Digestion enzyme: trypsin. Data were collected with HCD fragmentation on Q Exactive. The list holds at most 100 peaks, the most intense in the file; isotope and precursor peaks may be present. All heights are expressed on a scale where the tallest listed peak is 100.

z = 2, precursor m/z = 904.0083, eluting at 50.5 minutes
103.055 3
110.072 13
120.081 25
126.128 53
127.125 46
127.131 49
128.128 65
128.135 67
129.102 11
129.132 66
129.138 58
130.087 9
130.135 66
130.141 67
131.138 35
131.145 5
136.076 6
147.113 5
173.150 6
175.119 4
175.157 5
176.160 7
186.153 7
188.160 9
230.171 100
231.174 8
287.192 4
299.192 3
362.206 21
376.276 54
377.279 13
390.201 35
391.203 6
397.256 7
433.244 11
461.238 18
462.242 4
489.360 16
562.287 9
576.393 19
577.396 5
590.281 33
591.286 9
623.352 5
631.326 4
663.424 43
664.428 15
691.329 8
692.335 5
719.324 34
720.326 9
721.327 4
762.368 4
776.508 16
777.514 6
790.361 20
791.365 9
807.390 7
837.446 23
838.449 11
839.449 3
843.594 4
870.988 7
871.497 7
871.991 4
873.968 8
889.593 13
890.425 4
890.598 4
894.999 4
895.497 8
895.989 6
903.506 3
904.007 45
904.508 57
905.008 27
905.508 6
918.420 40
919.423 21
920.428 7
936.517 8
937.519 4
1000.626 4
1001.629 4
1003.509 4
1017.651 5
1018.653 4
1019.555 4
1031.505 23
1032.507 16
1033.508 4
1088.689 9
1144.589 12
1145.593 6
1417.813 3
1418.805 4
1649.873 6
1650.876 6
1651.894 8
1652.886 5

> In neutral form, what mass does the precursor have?
First m/z − 1.00728, then × 2: 1806.002 Da.

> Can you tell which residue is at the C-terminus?
Lysine (K).

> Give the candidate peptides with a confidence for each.
[TMT6plex]-C[Carbamidomethyl]AEEAQLISSLK[TMT6plex] (confident, 99%)

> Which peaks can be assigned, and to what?
126.128 tag reporter, 127.125 tag reporter, 127.131 tag reporter, 128.128 tag reporter, 128.135 tag reporter, 129.132 tag reporter, 129.138 tag reporter, 130.135 tag reporter, 130.141 tag reporter, 131.138 tag reporter, 131.145 tag reporter, 230.171 intact tag, 231.174 intact tag M+1, 362.206 a1, 376.276 y1, 377.279 y1 M+1, 390.201 b1, 391.203 b1 M+1, 433.244 a2, 461.238 b2, 462.242 b2 M+1, 489.360 y2, 562.287 a3, 576.393 y3, 577.396 y3 M+1, 590.281 b3, 591.286 b3 M+1, 663.424 y4, 664.428 y4 M+1, 691.329 a4, 692.335 a4 M+1, 719.324 b4, 720.326 b4 M+1, 721.327 b4 M+2, 762.368 a5, 776.508 y5, 777.514 y5 M+1, 790.361 b5, 791.365 b5 M+1, 889.593 y6, 890.425 a6, 890.598 y6 M+1, 894.999 p-H2O++, 895.497 p-NH3++, 904.007 p++, 904.508 p++ M+1, 905.008 p++ M+2, 905.508 p++ M+3, 918.420 b6, 919.423 b6 M+1, 920.428 b6 M+2, 1000.626 y7-NH3, 1001.629 y7-NH3 M+1, 1003.509 a7, 1017.651 y7, 1018.653 y7 M+1, 1031.505 b7, 1032.507 b7 M+1, 1033.508 b7 M+2, 1088.689 y8, 1144.589 b8, 1145.593 b8 M+1, 1417.813 y11, 1418.805 y11 M+1

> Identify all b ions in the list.
b1, b2, b3, b4, b5, b6, b7 and b8.

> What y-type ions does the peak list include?
y1, y2, y3, y4, y5, y6, y7, y8 and y11.

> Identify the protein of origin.
Epidermal growth factor receptor substrate 15 (Eps15, P42567), residues 419 to 430.

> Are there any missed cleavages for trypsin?
The peptide contains none.